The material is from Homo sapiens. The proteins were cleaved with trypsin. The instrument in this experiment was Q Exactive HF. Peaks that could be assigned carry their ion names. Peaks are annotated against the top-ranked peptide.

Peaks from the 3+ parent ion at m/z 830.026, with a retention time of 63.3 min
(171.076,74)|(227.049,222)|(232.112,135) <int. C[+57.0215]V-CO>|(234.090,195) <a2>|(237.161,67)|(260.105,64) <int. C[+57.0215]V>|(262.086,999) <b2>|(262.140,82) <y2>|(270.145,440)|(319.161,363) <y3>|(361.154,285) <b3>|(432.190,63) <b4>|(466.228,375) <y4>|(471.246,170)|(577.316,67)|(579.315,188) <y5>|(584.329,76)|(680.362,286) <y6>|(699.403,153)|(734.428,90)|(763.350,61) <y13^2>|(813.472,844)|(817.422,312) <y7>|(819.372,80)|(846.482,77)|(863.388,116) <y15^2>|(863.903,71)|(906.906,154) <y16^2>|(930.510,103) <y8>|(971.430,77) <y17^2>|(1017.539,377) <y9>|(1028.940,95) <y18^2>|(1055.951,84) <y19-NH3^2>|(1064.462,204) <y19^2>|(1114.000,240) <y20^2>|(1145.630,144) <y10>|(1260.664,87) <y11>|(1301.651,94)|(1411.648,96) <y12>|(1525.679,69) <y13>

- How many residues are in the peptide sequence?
  Residue count: 22.

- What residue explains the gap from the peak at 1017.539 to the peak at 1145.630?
  The residue mass of lysine (K) is 128.095, which matches the gap of 128.091.

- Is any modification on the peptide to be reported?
  Yes, the following: carbamidomethylation on C2 and trioxidation on C11.

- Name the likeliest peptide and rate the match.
  TC[+57.0215]VADESAENC[+47.9847]DKSLHTLFGDK (0.90)

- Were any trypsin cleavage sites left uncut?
  1, on the C-terminal side of K13.

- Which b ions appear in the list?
  b2, b3 and b4.